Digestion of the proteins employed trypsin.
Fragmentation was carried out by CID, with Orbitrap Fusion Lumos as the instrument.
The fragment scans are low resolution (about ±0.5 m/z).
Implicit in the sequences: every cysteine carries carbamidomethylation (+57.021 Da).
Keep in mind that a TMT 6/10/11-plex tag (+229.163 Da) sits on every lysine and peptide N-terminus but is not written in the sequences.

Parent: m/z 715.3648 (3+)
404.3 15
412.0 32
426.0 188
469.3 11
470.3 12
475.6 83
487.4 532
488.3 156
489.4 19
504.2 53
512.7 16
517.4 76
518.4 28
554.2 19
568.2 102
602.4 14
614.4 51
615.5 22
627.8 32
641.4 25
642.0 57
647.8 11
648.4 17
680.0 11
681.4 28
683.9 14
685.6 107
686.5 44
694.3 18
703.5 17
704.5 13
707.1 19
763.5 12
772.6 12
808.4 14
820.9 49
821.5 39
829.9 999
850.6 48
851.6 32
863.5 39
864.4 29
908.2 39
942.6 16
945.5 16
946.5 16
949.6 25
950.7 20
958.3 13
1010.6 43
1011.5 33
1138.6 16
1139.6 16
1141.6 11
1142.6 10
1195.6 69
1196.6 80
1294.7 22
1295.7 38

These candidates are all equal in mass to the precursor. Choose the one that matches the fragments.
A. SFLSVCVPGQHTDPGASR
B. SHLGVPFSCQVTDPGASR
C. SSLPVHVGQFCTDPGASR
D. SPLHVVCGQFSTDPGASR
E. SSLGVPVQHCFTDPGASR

SSLPVHVGQFCTDPGASR (C). Series b and y, matched ions: 4 for A, 4 for B, 19 for C, 6 for D and 11 for E.

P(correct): 99%
What each peak is: 426.0 b6++ | 475.6 b7++ | 487.4 y5 | 488.3 y5 isotope | 517.4 b3 | 518.4 b3 isotope | 568.2 b9++ | 614.4 b4 | 615.5 b4 isotope | 641.4 b10++ | 685.6 a5 | 850.6 b6 | 851.6 b6 isotope | 863.5 y8 | 949.6 b7 | 1010.6 y9 | 1011.5 y9 isotope | 1138.6 y10 | 1195.6 y11 | 1294.7 y12